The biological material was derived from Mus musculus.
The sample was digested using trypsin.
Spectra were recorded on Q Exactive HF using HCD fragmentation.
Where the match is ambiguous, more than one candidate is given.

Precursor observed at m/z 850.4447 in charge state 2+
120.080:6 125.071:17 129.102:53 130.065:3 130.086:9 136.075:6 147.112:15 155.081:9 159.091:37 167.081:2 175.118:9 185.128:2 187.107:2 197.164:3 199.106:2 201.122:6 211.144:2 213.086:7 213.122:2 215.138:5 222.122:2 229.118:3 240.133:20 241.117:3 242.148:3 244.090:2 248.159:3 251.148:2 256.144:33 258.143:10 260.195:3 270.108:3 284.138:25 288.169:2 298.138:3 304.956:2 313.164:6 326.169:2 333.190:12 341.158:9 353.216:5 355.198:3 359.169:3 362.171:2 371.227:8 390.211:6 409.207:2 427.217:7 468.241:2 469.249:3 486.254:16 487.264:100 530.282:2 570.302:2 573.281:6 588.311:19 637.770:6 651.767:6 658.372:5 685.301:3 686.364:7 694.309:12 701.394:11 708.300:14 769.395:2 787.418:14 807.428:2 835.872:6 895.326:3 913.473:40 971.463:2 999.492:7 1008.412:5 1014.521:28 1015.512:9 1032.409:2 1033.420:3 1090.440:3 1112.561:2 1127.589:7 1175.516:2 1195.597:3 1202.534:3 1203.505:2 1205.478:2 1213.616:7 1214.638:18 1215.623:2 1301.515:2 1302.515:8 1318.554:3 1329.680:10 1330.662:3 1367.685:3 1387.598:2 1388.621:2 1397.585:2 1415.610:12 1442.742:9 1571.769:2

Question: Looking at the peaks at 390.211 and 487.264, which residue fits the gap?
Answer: With a residue mass of 97.053, proline (P) matches the gap of 97.053.

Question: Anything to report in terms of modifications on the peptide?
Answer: None to report.

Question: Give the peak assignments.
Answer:
- y1-H2O, 129.10
- y1-NH3, 130.09
- y1, 147.11
- internal PG, 155.08
- immonium W, 159.09
- internal TP, 199.11
- internal SI, 201.12
- internal PD, 213.09
- internal IT, 215.14
- internal LD, 229.12
- b2-H2O, 240.13
- b2-NH3, 241.12
- b2, 258.14
- internal PDI, 326.17
- y2, 333.19
- internal PGW, 341.16
- b3-H2O, 353.22
- b3, 371.23
- y3, 390.21
- internal ITPD, 427.22
- b4-H2O, 468.24
- b4, 486.25
- y4, 487.26
- y5-H2O, 570.30
- b5, 573.28
- y5, 588.31
- a6, 658.37
- b6, 686.36
- y6, 701.39
- b7-H2O, 769.40
- b7, 787.42
- y8, 913.47
- b9, 999.49
- y9, 1014.52
- b11, 1213.62
- y11, 1214.64
- b13, 1367.69
- y13, 1442.74
- y14, 1571.77

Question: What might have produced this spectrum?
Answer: KELDSITPDITPGWK (near certain, 99%)

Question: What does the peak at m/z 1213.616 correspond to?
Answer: The peak at m/z 1213.616 is assigned to b11, which represents the first 11 residues (KELDSITPDIT), charge 1+.

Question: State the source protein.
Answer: MICOS complex subunit Mic60 (Immt, Q8CAQ8), residues 370 to 384.

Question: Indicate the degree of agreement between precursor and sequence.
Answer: Calculation gives m/z 850.4487, hence an error of -4.7 ppm.

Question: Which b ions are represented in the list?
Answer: b2, b3, b4, b5, b6, b7, b9, b11 and b13.